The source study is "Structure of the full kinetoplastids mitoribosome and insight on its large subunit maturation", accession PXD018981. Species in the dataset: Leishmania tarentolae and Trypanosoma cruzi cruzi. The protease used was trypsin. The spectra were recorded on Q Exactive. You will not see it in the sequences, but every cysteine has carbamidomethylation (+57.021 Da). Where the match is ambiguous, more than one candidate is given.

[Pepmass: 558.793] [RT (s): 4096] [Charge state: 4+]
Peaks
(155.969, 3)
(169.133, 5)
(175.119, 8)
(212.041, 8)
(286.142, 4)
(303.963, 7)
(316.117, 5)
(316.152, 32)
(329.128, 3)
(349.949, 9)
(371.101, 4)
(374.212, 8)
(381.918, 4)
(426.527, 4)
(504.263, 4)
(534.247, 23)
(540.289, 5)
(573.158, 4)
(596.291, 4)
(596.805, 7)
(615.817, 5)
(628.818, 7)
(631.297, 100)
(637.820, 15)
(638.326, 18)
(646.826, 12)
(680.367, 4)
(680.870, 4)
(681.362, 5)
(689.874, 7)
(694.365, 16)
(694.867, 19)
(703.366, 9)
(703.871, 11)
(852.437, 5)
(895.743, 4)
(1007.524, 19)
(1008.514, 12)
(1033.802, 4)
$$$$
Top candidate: GVHRVGYTHPSTLPVPCAQR
Chance of being right: 0.90
Competing matches: none
Chemical formula: C97H154N32O27S; Monoisotopic mass: 2231.1382 Da; Cleavage: one end was not made by the enzyme; Order taken from the database: G1-H9, P10-T12, P14-V15, A18-Q19
Matched peaks:
y1: 175.119
internal PST: 286.142
y5^2+: 316.152
internal PCA: 329.128
y3: 374.212
b9^2+: 504.263
y4: 534.247
y5: 631.297
b12-H2O^2+: 637.820
b12-H2O^2+ isotope: 638.326
b12^2+: 646.826
b13-H2O^2+: 694.365
b13-NH3^2+: 694.867
b13^2+: 703.366
b13^2+ isotope: 703.871
b8-H2O: 852.437
b9: 1007.524